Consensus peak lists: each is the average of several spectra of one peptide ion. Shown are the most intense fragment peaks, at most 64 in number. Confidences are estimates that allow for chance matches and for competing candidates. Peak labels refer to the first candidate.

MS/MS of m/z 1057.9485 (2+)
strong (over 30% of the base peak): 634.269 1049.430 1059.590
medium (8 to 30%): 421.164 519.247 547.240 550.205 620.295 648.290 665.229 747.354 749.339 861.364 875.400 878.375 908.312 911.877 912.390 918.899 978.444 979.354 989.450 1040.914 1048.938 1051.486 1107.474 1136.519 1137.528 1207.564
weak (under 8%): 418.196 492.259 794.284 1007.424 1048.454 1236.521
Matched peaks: 418.196 (y3 +QDR) | 547.240 (y4 +E) | 634.269 (y5 +S) | 747.354 (y6 +L) | 875.400 (y7 +Q) | 989.450 (y8 +N) | 1136.519 (y9 +F) | 1207.564 (y10 +A) | 911.877 (y15^2) | 421.164 (b3 +YEQ) | 550.205 (b4 +E) | 665.229 (b5 +D) | 908.312 (b7 +QD) | 979.354 (b8 +A) | 1048.938 (precursor-H2O^2) | 1049.430 (precursor-NH3^2) | 912.390 (y15^2 13C) | 1137.528 (y9 13C)
First choice: YEQEDQDAFNQLSEQDR
Probability correct: 99%
Modified residues: none | Bond coverage: 12 of 16 | Residues the ladder does not order: Y1-E2, Q6-D7, Q15-R17

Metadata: The sample material stems from Zea mays. Fragmentation mode: CID.